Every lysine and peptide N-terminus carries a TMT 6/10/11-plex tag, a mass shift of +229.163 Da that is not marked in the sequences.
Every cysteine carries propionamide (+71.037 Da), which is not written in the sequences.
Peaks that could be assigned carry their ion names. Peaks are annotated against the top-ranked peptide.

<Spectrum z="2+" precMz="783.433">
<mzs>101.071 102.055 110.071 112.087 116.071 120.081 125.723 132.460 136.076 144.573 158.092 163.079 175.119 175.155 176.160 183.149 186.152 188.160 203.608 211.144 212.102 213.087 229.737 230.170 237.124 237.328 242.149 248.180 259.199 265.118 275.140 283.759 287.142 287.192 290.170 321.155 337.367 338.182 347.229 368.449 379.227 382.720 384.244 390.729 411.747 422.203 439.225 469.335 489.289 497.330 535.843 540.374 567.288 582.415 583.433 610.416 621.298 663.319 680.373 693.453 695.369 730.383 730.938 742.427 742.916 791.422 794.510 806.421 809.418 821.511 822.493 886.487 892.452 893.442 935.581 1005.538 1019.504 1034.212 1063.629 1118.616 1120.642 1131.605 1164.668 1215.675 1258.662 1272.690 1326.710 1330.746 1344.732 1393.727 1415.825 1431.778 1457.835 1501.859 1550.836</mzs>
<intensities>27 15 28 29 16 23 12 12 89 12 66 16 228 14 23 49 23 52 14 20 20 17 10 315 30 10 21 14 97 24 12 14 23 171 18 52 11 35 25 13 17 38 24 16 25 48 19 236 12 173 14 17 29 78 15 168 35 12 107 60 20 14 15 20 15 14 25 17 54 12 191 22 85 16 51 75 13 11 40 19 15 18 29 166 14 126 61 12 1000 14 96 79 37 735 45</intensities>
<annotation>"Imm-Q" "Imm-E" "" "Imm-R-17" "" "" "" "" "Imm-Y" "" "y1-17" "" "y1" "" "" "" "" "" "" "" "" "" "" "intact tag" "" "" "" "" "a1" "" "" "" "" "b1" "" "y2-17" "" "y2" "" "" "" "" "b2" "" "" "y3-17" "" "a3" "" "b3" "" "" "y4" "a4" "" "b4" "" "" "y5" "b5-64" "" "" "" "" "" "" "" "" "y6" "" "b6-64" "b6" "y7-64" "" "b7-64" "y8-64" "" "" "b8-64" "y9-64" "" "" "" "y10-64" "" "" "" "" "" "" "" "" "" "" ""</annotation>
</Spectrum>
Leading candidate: GPILM[+15.9949]ELQTYR (high)
Modified residues: oxidation on M5 | Elemental formula: C67[13C]4H117N16[15N]O20S | Calculated mass: 1564.8486 Da | Intensity explained: 46% | Bond coverage: 9 of 10 | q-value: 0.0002 | Protein match: Pyruvate dehydrogenase E1 component subunit alpha, somatic form, mitochondrial (Pdha1, P35486) | Location: 278-288 | Taxon: Mus musculus | Observed mass: 1564.851 Da | Order not fixed by the main ion series: Q8-T9

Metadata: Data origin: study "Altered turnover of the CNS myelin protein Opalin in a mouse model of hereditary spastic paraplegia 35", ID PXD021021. The sample under study is from Mus musculus. Myelin purified from brain by sucrose gradient; acetone precipitation, DTT reduction, acrylamide alkylation, trypsin digestion, TMTsixplex labelling, OFFGEL fractionation (12 fractions), StageTip desalting; Easy-nLC C18 60 min gradient, Orbitrap Velos HCD top10. Conditions of this sample: material: brain myelin; mixed conditions: wild type and FA2H knockout at 6, 13 and 17 months. Proteolytic enzyme: trypsin. The mass spectrometer used for acquisition was LTQ Orbitrap Velos. Where isotope peaks gave a fragment's charge, it was converted to its singly charged m/z.